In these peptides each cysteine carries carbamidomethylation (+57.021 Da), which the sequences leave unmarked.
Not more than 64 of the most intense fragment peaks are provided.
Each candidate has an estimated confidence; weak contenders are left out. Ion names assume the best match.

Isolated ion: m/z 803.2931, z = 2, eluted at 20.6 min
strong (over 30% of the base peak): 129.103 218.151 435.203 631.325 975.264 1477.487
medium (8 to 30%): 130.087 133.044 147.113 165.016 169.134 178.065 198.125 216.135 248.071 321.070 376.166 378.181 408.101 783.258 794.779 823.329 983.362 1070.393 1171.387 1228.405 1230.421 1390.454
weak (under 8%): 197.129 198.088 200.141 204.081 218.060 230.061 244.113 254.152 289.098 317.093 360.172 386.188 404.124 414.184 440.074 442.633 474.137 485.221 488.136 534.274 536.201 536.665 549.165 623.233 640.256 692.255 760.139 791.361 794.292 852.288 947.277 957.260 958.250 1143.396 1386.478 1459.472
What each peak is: 147.11 = y1, 218.15 = y2, 378.18 = y3, 435.20 = y4, 823.33 = y7, 983.36 = y8, 1070.39 = y9, 1230.42 = y10, 1390.45 = y11, 1477.49 = y12, 216.14 = b2, 376.17 = b3, 536.20 = b4, 623.23 = b5, 783.26 = b6, 1171.39 = b9, 1228.41 = b10, 1459.47 = b12, 129.10 = y1-H2O, 130.09 = y1-NH3, 200.14 = y2-H2O, 360.17 = y3-H2O, 198.13 = b2-H2O, 1143.40 = a9, 794.29 = p-H2O++, 794.78 = p-NH3++, 218.06 = int GC, 230.06 = int SC-H2O, 248.07 = int SC, 289.10 = int GCA, 321.07 = int CC, 408.10 = int SCC, 549.17 = int CCPM, 133.04 = Imm-C(cam)
Matches:
#1 KSCCSCCPMGCAK 99%
Modified residues: only the fixed ones
Chemical formula: C58H100N20O21S6
Theoretical neutral mass: 1604.5696 Da
Matched intensity: 67%
Protein's organism: Homo sapiens
Residues the ladder does not order: C7-M9

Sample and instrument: The sample comes from Homo sapiens. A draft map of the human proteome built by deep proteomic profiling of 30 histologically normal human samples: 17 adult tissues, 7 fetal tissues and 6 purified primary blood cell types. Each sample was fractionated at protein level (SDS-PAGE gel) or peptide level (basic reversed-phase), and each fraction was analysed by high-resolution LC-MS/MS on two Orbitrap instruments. The sample: clinical group: histologically normal; time: fetal; material: liver; extract: basic reversed-phase peptide fractionation; method: basic reversed-phase fractionation, LTQ Orbitrap Elite; fraction: 08. Proteins were subjected to digestion with trypsin. The method of fragmentation was HCD.